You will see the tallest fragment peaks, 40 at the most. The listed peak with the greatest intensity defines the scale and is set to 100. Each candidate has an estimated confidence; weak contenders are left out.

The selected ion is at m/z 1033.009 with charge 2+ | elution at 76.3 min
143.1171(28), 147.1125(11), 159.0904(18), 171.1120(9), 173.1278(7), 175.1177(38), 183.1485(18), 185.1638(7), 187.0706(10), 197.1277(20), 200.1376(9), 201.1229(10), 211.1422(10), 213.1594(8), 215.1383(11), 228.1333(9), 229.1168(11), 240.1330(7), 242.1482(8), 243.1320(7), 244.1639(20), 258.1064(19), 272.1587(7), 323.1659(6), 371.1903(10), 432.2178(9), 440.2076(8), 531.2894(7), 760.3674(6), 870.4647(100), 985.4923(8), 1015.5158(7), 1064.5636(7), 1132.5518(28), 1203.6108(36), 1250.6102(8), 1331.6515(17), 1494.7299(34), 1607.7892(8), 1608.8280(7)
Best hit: SLAGELYQAFDPELVQER
Confidence in the match: 0.90
PTMs: none
Elemental formula: C92H141N23O31
Matched intensity: 72%
Bond coverage: 12 of 17
Protein match: Maltose/galactoside acetyltransferase domain-containing protein (PTTT1_LOCUS39957, A0A8J9T2P7)
Protein positions: 12-29
Taxon: Phaeodactylum tricornutum
Precursor neutral mass: 2064.003 Da
Ion assignments:
y(1)	175.1177
y(3)	432.2178
y(4)	531.2894
y(7)	870.4647
y(8)	985.4923
y(9)	1132.5518
y(10)	1203.6108
y(11)	1331.6515
y(12)	1494.7299
y(13)	1607.7892
b(2)	201.1229
b(3)	272.1587
b(5)-18	440.2076
a(2)	173.1278
a(3)	244.1639
internal LV-28	185.1638
internal GE	187.0706
internal VQ-28	200.1376
internal LV	213.1594
internal EL-28	215.1383
internal VQ	228.1333
internal LAG	242.1482
internal EL	243.1320
internal QE	258.1064
internal LAGE	371.1903

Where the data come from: This one is from Phaeodactylum tricornutum. Conditions of this sample: material: cells. Proteolysis was carried out with trypsin. Tandem mass spectra were obtained on Q Exactive Plus.